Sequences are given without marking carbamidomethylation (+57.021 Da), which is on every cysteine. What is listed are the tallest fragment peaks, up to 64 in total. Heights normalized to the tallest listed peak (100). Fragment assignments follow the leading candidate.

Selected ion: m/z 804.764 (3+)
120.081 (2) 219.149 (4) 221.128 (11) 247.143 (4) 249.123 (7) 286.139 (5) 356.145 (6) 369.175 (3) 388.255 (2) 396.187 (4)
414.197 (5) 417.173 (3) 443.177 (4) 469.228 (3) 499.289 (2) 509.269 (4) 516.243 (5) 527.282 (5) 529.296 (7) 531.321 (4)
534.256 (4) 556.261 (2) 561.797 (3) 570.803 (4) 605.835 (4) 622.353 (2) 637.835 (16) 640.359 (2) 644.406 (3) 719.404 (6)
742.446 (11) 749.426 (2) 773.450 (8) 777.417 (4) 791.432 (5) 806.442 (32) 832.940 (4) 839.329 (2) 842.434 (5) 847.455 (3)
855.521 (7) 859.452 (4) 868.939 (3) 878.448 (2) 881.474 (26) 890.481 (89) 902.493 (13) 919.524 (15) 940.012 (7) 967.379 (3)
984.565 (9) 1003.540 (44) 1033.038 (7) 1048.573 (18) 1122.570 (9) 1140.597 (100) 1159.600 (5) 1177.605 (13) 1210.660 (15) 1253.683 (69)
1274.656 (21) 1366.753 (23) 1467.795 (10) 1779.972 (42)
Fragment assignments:
y5	531.321
y6	644.406
y7	773.450
y8	902.493
y9	1003.540
y10	1140.597
y10(2+)	570.803
y11	1253.683
y12	1366.753
y14(2+)	791.432
y16	1779.972
y16(2+)	890.481
y17(2+)	940.012
y19(2+)	1033.038
b2	249.123
b5	534.256
b11	1159.600
y10-18(2+)	561.797
y15-18(2+)	832.940
y16-18(2+)	881.474
b5-18	516.243
a2	221.128
int. FV-28	219.149
int. FV	247.143
int. VDA	286.139
int. PTNT	414.197
int. PTNTL	527.282
F immonium	120.081
Proposed peptides:
1. TFVDAVPTNTLLHTEEIATLAR	near certain
Modifications: none
Elemental formula: C107H174N28O35
Intensity explained: 66%
Bonds covered: 13 of 21
Protein match: Suppressor of forked domain-containing protein (PPAR00522_LOCUS22301, A0A7S0VQJ0)
Position in protein: 226-247
Precursor neutral mass: 2411.270 Da
Stretches of unproven order: T1-F2, D4-A5, P7-T8, N9-T10, A18-R22

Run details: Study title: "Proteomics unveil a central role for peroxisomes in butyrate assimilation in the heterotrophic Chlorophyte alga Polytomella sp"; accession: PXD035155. Taxonomy: Polytomella sp. SAG 198.80. Sample details: strain: SAG 198.80; material: cells; medium: HAP medium with acetate (1 gC/L); time: exponential growth phase. For digestion, trypsin was used. Recorded on Q Exactive HF.